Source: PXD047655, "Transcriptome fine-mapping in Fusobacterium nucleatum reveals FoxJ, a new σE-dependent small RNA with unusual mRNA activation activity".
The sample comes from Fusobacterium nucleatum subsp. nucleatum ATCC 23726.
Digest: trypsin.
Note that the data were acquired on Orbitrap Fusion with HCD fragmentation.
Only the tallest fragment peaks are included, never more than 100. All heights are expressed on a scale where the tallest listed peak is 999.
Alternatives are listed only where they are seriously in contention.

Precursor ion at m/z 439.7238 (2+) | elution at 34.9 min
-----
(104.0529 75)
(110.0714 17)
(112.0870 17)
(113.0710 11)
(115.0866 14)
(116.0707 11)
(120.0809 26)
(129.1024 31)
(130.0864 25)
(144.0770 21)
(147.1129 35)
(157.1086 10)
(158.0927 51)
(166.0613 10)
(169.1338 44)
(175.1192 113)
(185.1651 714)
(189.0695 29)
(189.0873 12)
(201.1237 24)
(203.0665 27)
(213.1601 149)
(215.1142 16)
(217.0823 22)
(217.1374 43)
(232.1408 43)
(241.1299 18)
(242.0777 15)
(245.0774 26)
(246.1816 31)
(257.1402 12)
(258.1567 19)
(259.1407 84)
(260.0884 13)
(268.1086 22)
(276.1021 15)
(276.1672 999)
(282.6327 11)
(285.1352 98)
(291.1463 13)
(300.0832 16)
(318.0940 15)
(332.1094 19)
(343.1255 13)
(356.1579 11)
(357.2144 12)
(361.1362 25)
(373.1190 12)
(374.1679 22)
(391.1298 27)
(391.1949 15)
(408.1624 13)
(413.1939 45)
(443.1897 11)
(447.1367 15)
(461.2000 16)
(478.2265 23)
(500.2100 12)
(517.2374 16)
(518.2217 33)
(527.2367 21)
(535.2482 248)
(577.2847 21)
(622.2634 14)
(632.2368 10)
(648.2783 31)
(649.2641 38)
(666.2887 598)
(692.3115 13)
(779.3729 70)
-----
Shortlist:
1. VIMGSDTR (very strong)
Chemical formula: C35H63N11O13S | Calculated monoisotopic mass: 877.4328 Da | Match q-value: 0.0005 | Protein: Phosphoglucosamine mutase (glmM, Q8R6A7) | Taxon: Fusobacterium nucleatum | Observed mass: 877.433 Da
Peak assignments: 104.05 imm M, 112.09 imm R-17, 157.11 y(1)-18, 158.09 y(1)-17, 175.12 y(1), 185.17 a(2), 189.07 int(MG), 189.09 int(DT-28), 203.07 int(SD), 213.16 b(2), 217.08 int(DT), 242.08 int(GSD-18), 258.16 y(2)-18, 259.14 y(2)-17, 260.09 int(GSD), 276.10 int(MGS), 276.17 y(2), 361.14 int(GSDT), 374.17 y(3)-17, 391.13 int(MGSD), 391.19 y(3), 461.20 y(4)-17, 478.23 y(4), 517.24 y(5)-18, 518.22 y(5)-17, 535.25 y(5), 648.28 y(6)-18, 649.26 y(6)-17, 666.29 y(6), 779.37 y(7)